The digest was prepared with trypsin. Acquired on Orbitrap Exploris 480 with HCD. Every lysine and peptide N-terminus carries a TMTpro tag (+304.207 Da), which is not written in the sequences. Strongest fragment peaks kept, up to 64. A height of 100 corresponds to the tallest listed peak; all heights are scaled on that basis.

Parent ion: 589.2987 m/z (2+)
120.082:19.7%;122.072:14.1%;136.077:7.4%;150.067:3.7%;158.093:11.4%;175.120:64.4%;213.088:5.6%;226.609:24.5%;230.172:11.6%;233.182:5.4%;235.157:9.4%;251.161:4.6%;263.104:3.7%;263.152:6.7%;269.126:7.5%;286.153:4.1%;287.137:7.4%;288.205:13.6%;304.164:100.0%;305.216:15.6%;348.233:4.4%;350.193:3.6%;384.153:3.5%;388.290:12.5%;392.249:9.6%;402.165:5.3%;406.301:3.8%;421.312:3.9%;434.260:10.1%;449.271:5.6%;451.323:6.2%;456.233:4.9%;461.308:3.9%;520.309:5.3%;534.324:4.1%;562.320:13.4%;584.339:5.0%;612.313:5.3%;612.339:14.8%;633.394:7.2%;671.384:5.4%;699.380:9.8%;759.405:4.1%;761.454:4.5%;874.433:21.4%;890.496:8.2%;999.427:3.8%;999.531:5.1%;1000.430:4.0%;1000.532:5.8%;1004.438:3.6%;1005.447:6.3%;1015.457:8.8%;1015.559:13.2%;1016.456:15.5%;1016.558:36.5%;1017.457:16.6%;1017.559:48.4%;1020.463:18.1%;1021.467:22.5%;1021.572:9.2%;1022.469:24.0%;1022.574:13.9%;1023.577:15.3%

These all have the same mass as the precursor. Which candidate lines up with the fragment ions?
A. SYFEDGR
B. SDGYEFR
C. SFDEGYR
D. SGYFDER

D, that is, SGYFDER.

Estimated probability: 0.99
Assigned peaks: y1 175.120; y2 304.164; b1 392.249; b2 449.271; b3 612.339; b4 759.405; b5 874.433; y1-NH3 158.093; y2-H2O 286.153; y2-NH3 287.137; y3-NH3 402.165; a3 584.339; immonium F 120.082; immonium Y 136.077; cleaved tag 305.216